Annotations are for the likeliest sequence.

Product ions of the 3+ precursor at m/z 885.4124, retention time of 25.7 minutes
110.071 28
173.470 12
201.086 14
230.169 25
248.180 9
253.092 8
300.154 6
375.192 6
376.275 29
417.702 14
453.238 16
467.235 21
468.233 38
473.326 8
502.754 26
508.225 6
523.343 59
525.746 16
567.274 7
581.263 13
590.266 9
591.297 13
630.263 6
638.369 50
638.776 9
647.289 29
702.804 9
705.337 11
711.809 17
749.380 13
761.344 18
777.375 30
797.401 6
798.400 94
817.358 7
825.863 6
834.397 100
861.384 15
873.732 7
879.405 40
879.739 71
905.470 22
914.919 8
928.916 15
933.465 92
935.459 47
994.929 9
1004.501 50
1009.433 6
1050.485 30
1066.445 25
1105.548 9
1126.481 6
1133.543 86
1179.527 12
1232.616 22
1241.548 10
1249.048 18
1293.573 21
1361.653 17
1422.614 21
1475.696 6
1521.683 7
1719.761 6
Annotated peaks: 376.275 -> y_1 +K(tmt), 523.343 -> y_2 +F, 638.369 -> y_3 +D, 798.400 -> y_4 +C(cam), 935.459 -> y_5 +H, 468.233 -> y_5++, 1050.485 -> y_6 +D, 525.746 -> y_6++, 1179.527 -> y_7 +E, 590.266 -> y_7++, 1293.573 -> y_8 +N, 647.289 -> y_8++, 1422.614 -> y_9 +E, 711.809 -> y_9++, 1521.683 -> y_10 +V, 761.344 -> y_10++, 825.863 -> y_11++ +E, 861.384 -> y_12++ +A, 591.297 -> b_3 +(tmt)-Q(-nh3)YS, 777.375 -> b_4 +W, 834.397 -> b_5 +G, 933.465 -> b_6 +V, 1004.501 -> b_7 +A, 1133.543 -> b_8 +E, 1232.616 -> b_9 +V, 1361.653 -> b_10 +E, 1475.696 -> b_11 +N, 1719.761 -> b_13 +ED, 928.916 -> b_14++ +H, 1066.445 -> b_16++ +C(cam)D, 581.263 -> y_7-H2O++, 638.776 -> y_8-NH3++, 702.804 -> y_9-H2O++, 749.380 -> a_4, 905.470 -> a_6, 1105.548 -> a_8, 879.405 -> precursor-H2O+++, 879.739 -> precursor-NH3+++, 201.086 -> internal AE, 253.092 -> internal DH, 300.154 -> internal VAE, 110.071 -> H immonium, 230.169 -> tag ion
Putative IDs: {"(tmt)-Q(-nh3)YSWGVAEVENEDHC(cam)DFK(tmt)": "favoured, 70%", "something unlisted": "outside chance, 30%"}
Neutral mass: 2653.215 Da

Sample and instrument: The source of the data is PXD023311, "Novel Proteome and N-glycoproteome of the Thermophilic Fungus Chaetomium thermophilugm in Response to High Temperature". The sample comes from Thermochaetoides thermophila. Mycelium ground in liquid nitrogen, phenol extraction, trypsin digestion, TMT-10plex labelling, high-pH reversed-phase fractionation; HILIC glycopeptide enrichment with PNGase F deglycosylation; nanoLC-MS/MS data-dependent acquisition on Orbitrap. Recorded for this sample: strain: CGMCC 3.17990; material: mycelium; medium: CCM medium; time: 3 days growth; temperature: 30, 50 and 55 °C mixed in one TMT set; fraction: 7. The protease here was trypsin. MS instrument: Q Exactive Plus | fragmentation: HCD.